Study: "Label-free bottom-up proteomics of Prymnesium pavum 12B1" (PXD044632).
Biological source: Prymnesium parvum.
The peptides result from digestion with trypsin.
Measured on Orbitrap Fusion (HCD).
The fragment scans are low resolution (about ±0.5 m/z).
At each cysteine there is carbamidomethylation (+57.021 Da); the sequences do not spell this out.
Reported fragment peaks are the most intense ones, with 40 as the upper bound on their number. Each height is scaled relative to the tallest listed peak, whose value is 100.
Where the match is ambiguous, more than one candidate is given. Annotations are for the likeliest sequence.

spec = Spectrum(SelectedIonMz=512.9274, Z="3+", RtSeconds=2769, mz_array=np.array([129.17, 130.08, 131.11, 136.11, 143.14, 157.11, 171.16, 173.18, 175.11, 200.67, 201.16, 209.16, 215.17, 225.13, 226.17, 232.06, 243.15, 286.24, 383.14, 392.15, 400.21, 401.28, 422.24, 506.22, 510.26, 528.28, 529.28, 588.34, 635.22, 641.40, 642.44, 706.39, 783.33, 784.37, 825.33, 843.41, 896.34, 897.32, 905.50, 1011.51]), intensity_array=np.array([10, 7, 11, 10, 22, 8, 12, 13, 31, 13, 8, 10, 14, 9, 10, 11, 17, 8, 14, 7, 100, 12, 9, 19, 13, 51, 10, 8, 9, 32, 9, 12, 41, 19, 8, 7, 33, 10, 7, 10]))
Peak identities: 175.11 (y1 +R) | 400.21 (y3 +PQ) | 200.67 (y3^2) | 528.28 (y4 +Q) | 641.40 (y5 +L) | 171.16 (b2 +LG) | 510.26 (b5 +HSD) | 783.33 (b8 +SAD) | 392.15 (b8^2) | 896.34 (b9 +L) | 157.11 (y1-H2O) | 286.24 (y2-NH3) | 143.14 (a2) | 383.14 (b8-H2O^2 or y3-NH3) | 401.28 (y3 isotope) | 529.28 (y4 isotope) | 642.44 (y5 isotope) | 784.37 (b8 isotope) | 897.32 (b9 isotope)
Assignment: LGHSDSADLLQPQR
Certainty: near certain
Formula: C64H105N21O23; Theoretical neutral mass: 1535.7692 Da; Precursor mass error: -5.8 ppm; Cleavages seen: 7 of 13; From protein: RCC1-like domain-containing protein (AB1Y20_010152, A0AB34K6C9); Species: Prymnesium parvum; Observed mass: 1535.760 Da